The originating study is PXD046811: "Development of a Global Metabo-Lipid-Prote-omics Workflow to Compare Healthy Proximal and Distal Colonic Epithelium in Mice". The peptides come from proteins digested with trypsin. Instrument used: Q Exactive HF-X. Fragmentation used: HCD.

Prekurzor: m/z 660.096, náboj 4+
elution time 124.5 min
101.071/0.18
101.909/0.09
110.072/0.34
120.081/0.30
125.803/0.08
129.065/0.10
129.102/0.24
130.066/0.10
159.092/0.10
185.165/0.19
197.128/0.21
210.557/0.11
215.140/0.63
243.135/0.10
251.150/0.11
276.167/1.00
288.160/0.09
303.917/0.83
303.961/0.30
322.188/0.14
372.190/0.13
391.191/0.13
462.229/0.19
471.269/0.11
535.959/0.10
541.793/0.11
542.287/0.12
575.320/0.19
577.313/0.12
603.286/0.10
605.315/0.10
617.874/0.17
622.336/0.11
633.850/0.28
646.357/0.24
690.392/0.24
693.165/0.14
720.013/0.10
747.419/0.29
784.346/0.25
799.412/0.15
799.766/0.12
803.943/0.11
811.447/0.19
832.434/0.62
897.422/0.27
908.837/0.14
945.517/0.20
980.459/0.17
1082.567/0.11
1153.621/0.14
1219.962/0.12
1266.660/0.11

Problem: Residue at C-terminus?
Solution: Arginine, R.

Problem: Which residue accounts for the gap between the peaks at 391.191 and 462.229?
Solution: The spacing comes out at 71.038. That corresponds to alanine (A), residue mass 71.037.

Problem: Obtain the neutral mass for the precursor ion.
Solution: The m/z less the proton mass (1.00728), all multiplied by 4, is 2636.355 Da.

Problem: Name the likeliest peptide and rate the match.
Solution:
#1 EIFMHSGLTQNLLAHIWALADTR (confidence 99%)

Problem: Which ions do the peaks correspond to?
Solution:
ion	m/z
y2	276.167
y3	391.191
y4	462.229
y5	575.320
y5++	288.160
y6	646.357
y7	832.434
y8	945.517
y9	1082.567
y9++	541.793
y10	1153.621
y10++	577.313
y11++	633.850
y12++	690.392
y13++	747.419
y14++	811.447
b2	243.135
b3-H2O	372.190
b7-H2O	784.346
b8-H2O	897.422
a2	215.140
int. HI	251.150
int. LAH	322.188
Q immonium	101.071
H immonium	110.072
F immonium	120.081
W immonium	159.092